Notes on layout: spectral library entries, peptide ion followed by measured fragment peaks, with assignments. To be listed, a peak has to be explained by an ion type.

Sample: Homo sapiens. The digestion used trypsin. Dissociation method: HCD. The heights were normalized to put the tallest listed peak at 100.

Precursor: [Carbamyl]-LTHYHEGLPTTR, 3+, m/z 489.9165
(102.056 28) <Imm-E>
(110.072 50) <Imm-H>
(112.087 8) <Imm-R-NH3>
(129.102 79) <a1>
(136.076 21) <Imm-Y>
(157.097 18) <b1>
(158.093 14) <y1-NH3>
(175.119 50) <y1>
(237.637 43) <y4^2>
(239.114 22) <internal TH>
(259.141 9) <y2-NH3>
(273.137 13) <internal HY-CO>
(276.165 9) <y2>
(301.129 23) <internal HY>
(348.166 9) <b5^2>
(377.216 25) <y3>
(402.175 12) <internal THY>
(441.199 9) <b7^2>
(455.738 9) <y8^2>
(456.252 11) <y4-H2O>
(457.241 17) <y4-NH3>
(474.267 100) <y4>
(558.267 10) <b4>
(644.373 30) <y6>
(773.412 19) <y7>
(910.473 17) <y8>
Conf.: 99%